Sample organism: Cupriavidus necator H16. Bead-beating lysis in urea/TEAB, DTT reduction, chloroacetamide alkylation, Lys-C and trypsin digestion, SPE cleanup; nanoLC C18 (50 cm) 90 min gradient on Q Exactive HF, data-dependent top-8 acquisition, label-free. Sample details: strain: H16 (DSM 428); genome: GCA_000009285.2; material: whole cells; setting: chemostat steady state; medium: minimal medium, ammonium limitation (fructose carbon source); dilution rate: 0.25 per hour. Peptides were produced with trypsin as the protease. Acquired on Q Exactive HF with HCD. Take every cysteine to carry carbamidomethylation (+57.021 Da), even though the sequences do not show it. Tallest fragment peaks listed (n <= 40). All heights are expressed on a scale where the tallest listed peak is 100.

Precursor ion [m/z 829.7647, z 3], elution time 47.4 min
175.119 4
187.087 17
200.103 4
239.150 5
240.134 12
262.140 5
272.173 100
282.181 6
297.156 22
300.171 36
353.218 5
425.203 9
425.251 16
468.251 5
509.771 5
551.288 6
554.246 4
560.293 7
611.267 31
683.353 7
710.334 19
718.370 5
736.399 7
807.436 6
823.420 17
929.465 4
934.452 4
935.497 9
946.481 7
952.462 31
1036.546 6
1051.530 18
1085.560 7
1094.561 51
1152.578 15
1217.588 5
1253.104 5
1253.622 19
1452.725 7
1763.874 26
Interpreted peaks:
* 262.14 = y2+ +DK
* 425.20 = y3+ +Y
* 554.25 = y4+ +E
* 611.27 = y5+ +G
* 710.33 = y6+ +V
* 823.42 = y7+ +L
* 952.46 = y8+ +E
* 1051.53 = y9+ +V
* 1152.58 = y10+ +T
* 1253.62 = y11+ +T
* 1452.73 = y13+ +AQ
* 1763.87 = y16+ +PVD
* 946.48 = y17++ +K
* 1094.56 = y20++ +PAQ
* 300.17 = b2+ +LW
* 934.45 = y8-H2O+
* 1085.56 = y20-H2O++
* 509.77 = b9-NH3++
* 272.17 = a2+
* 200.10 = internal-AQ
* 297.16 = internal-PAQ
* 425.25 = internal-PAQK
Leading candidate: LWPAQKPVDAQTTVELVGEYDK (confidence 0.99)
Modified residues: none | Formula: C113H175N27O36 | Mass error: +1.2 ppm | Cleavages seen: 14 of 21 | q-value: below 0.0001 | Source protein: NirD/YgiW/YdeI family stress tolerance protein (H16_B0194, Q0K4S9) | Position in protein: 81-102 | Neutral mass: 2486.272 Da | Residues whose order the peaks leave open: L1-W2, P3-Q5, P7-D9, A10-Q11, D21-K22